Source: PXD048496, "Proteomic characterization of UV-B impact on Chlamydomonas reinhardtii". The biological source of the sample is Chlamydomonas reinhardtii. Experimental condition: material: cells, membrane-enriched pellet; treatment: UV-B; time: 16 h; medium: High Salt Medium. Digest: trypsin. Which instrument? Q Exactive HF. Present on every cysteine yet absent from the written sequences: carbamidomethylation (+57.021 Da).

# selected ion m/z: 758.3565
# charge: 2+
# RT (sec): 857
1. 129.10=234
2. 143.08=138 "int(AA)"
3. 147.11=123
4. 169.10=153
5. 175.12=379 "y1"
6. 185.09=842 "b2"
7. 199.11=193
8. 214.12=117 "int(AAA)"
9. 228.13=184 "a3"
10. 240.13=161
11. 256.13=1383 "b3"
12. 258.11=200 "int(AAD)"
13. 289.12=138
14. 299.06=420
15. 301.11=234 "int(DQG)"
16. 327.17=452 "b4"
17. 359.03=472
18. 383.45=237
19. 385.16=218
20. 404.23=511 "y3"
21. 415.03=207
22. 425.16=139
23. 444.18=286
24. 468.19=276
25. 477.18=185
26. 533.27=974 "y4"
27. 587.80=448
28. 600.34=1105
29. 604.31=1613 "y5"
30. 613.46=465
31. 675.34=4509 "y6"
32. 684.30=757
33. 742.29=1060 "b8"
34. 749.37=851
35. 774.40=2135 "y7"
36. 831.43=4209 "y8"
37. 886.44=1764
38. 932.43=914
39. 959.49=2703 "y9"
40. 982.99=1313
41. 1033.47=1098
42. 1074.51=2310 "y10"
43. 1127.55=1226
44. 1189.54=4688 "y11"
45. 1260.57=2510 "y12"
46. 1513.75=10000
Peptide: (+42.01)-AAAADDQGVAAETQR
Probability: 80%
Alternative assignments: another sequence or form 20%
Observed mass: 1514.698 Da